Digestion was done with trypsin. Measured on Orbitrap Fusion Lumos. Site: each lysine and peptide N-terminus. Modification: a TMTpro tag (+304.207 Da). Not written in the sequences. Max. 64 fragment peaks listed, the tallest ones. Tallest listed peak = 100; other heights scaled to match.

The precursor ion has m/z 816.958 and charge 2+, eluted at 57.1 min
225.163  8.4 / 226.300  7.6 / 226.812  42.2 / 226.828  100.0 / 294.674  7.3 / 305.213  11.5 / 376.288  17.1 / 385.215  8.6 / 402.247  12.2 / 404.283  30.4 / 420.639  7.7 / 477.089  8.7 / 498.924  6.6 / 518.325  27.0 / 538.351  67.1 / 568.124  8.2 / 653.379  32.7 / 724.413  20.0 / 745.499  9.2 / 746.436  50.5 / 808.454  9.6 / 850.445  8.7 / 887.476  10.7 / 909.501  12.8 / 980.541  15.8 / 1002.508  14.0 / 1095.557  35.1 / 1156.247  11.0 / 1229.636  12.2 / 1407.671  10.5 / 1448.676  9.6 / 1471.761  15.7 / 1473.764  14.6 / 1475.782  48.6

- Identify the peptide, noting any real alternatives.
  VNIDYAN[Deamidated]SK (0.99)

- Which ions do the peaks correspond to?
  y2 538.351 | y3 653.379 | y4 724.413 | y5 887.476 | y6 1002.508 | y8 1229.636 | b1 404.283 | b2 518.325 | b4 746.436 | b5 909.501 | b6 980.541 | b7 1095.557 | a1 376.288 | precursor-NH3(2+) 808.454 | whole tag 305.213